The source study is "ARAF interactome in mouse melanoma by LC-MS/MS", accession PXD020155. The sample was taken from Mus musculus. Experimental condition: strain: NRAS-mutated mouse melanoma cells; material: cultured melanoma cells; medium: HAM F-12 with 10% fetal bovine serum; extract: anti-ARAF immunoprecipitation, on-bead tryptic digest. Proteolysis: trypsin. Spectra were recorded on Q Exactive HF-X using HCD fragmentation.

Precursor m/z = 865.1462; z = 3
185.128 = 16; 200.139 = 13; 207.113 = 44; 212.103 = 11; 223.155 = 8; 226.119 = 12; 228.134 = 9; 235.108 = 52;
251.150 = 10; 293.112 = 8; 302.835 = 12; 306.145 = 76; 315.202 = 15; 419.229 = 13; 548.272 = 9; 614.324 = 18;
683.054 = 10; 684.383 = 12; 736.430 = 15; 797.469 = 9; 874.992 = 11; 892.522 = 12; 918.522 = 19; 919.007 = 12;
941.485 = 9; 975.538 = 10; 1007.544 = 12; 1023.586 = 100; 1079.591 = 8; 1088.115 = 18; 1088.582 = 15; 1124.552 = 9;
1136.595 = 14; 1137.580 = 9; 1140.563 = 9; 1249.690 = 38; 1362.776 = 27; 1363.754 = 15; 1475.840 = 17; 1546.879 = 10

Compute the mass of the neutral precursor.
The value is 2592.417 Da, the product of (m/z − 1.00728) and 3.

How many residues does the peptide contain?
A total of 24 residues.

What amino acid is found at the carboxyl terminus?
Residue: lysine (K).

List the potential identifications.
SFALEPLSTTALILEDRPPNLPAK
ID confidence: firm

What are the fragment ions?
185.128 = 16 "int. AL"; 200.139 = 13 "y2-H2O"; 207.113 = 44 "a2"; 212.103 = 11 "int. PN"; 223.155 = 8 "unknown"; 226.119 = 12 "unknown"; 228.134 = 9 "int. NL"; 235.108 = 52 "b2";
251.150 = 10 "unknown"; 293.112 = 8 "unknown"; 302.835 = 12 "unknown"; 306.145 = 76 "b3"; 315.202 = 15 "y3"; 419.229 = 13 "b4"; 548.272 = 9 "b5"; 614.324 = 18 "unknown";
683.054 = 10 "unknown"; 684.383 = 12 "unknown"; 736.430 = 15 "y7"; 797.469 = 9 "unknown"; 874.992 = 11 "y16++"; 892.522 = 12 "y8"; 918.522 = 19 "y17++"; 919.007 = 12 "unknown";
941.485 = 9 "unknown"; 975.538 = 10 "unknown"; 1007.544 = 12 "y9"; 1023.586 = 100 "y19++"; 1079.591 = 8 "y20-NH3++"; 1088.115 = 18 "y20++"; 1088.582 = 15 "unknown"; 1124.552 = 9 "unknown";
1136.595 = 14 "y10"; 1137.580 = 9 "unknown"; 1140.563 = 9 "unknown"; 1249.690 = 38 "y11"; 1362.776 = 27 "y12"; 1363.754 = 15 "unknown"; 1475.840 = 17 "y13"; 1546.879 = 10 "y14"

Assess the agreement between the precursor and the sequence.
m/z calculated: 865.1460. Resulting error: +0.2 ppm.

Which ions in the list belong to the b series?
b2, b3, b4 and b5.

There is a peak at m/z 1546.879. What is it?
That peak, m/z 1546.879, is y14: the last 14 residues (ALILEDRPPNLPAK), charge 1+.